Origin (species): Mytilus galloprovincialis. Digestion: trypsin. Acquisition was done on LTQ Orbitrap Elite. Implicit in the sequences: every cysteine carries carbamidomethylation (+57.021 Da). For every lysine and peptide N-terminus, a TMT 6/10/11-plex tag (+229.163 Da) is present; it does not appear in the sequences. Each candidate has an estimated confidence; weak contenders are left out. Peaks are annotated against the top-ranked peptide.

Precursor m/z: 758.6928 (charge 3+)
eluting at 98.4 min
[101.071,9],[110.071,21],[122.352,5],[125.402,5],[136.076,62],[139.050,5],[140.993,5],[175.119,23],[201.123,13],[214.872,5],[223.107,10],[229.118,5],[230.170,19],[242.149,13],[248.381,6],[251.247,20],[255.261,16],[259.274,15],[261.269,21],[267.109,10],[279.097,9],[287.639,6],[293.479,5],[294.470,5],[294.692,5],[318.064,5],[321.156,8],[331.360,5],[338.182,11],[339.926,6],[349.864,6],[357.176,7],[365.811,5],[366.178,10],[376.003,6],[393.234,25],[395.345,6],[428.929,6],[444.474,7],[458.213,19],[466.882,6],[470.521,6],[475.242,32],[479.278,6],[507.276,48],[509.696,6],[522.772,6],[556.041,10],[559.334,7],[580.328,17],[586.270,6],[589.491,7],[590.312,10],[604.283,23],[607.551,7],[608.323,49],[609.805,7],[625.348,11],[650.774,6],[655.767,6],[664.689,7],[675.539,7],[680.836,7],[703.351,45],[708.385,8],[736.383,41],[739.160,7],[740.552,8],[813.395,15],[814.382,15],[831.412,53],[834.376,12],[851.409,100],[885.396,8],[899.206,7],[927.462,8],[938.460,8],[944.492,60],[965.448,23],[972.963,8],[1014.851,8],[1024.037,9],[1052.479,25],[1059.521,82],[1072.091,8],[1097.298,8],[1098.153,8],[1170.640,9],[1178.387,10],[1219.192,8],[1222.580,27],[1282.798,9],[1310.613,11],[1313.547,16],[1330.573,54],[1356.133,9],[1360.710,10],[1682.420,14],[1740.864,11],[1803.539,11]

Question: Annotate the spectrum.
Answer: 851.409 b5, 1059.521 y8, 136.076 imm. Y, 944.492 y7, 1330.573 b9, 831.412 y6, 608.323 b3, 507.276 b2, 703.351 y5, 736.383 b4, 475.242 y3, 1222.580 y9, 1052.479 b7, 393.234 b1, 175.119 y1, 604.283 y4, 965.448 b6, 110.071 imm. H, 458.213 y3-NH3, 230.170 cleaved tag, 580.328 a3, 1313.547 b9-NH3, 814.382 y6-NH3, 813.395 y6-H2O, 201.123 internal-DL-CO, 242.149 internal-LQ, 834.376 b5-NH3, 338.182 y2, 366.178 internal-VEH, 267.109 internal-EH, 590.312 b3-H2O, 101.071 imm. Q, 279.097 internal-YD, 927.462 y7-NH3, 708.385 a4, 321.156 y2-NH3, 357.176 internal-DLQ, 586.270 y4-H2O, 479.278 a2, 229.118 internal-DL

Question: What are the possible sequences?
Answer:
* YNTQDNSYDLQVEHYR - confident

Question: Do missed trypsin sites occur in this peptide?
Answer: No, none.